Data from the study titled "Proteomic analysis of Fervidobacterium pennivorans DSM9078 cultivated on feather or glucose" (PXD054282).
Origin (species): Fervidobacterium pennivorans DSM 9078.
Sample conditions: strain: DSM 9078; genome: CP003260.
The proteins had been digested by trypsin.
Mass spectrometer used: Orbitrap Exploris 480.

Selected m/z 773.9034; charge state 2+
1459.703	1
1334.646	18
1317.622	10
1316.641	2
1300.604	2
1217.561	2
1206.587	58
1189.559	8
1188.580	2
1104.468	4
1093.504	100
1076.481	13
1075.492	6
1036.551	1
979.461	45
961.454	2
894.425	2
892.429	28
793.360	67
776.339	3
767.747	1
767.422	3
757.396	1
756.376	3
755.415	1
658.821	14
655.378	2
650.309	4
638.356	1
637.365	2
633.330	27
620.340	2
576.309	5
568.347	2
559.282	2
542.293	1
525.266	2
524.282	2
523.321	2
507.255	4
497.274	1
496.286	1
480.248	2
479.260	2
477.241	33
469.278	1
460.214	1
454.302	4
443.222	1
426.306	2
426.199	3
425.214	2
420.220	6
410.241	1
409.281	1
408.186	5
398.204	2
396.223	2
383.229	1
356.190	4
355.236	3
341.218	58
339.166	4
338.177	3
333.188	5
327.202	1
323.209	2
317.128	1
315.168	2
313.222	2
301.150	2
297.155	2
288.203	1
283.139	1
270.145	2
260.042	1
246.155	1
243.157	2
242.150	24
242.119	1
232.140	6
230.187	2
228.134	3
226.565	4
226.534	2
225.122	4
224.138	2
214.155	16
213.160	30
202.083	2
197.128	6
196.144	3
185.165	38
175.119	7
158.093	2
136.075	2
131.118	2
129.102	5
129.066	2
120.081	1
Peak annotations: 175.119: y1, 232.140: y2, 333.188: y3, 420.220: y4, 477.241: y5, 576.309: y6, 633.330: y7, 793.360: y8, 892.429: y9, 979.461: y10, 1093.504: y11, 1206.587: y12, 1334.646: y13, 213.160: b2, 341.218: b3, 454.302: b4, 568.347: b5, 655.378: b6, 158.093: y1-NH3, 460.214: y5-NH3, 559.282: y6-NH3, 776.339: y8-NH3, 961.454: y10-H2O, 1075.492: y11-H2O, 1076.481: y11-NH3, 1188.580: y12-H2O, 1189.559: y12-NH3, 1316.641: y13-H2O, 1317.622: y13-NH3, 658.821: y13-H2O++, 323.209: b3-H2O, 637.365: b6-H2O, 638.356: b6-NH3, 185.165: a2, 313.222: a3, 426.306: a4, 202.083: NS internal, 214.155: LQ-CO internal, 228.134: IN internal, 242.150: LQ internal, 283.139: NSV-H2O internal, 297.155: INS-H2O internal, 301.150: NSV internal, 315.168: INS internal, 317.128: VC[Carbamidomethyl]G internal, 355.236: LQI internal, 356.190: QIN internal, 443.222: QINS internal, 469.278: LQIN internal
Hits:
#1 VLQINSVC[Carbamidomethyl]GVGSTGR | 0.99
PTMs: carbamidomethylation on C8 | Calculated mass: 1545.7933 Da | Matched intensity: 85% | Backbone bonds with an ion: 13 of 14 | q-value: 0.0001 | Neutral mass: 1545.792 Da